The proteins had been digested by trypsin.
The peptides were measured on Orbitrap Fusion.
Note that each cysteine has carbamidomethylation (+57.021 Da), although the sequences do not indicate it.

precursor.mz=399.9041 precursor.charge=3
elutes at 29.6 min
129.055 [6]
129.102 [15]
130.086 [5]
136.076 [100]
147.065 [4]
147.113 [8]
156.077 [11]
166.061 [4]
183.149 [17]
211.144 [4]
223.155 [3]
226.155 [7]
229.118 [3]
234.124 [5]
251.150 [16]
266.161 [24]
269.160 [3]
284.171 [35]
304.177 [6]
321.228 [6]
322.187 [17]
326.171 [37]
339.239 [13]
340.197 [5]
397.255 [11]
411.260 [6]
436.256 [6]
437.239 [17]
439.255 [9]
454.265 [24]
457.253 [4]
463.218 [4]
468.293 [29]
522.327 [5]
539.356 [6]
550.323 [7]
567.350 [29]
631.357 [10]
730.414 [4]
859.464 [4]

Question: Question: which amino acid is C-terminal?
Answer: K, that is, lysine.

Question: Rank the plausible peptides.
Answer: {"KPLDLYALHK": "near certain, 99%"}

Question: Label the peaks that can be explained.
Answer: {"y1-H2O": 129.102, "y1-NH3": 130.086, "imm. Y": 136.076, "y1": 147.113, "int. PL-CO": 183.149, "int. PL": 211.144, "int. LH-CO": 223.155, "b2": 226.155, "int. LD": 229.118, "int. LH": 251.150, "y2-H2O": 266.161, "y2": 284.171, "b3-H2O": 321.228, "int. ALH": 322.187, "int. PLD": 326.171, "b3": 339.239, "y3": 397.255, "b4-H2O": 436.256, "b4-NH3": 437.239, "int. PLDL": 439.255, "b4": 454.265, "int. DLYA": 463.218, "y4": 468.293, "a5": 539.356, "b5-NH3": 550.323, "b5": 567.350, "y5": 631.357, "b6": 730.414, "y7": 859.464}

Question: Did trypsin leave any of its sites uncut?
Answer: None were missed.

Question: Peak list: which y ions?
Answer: y1, y2, y3, y4, y5 and y7.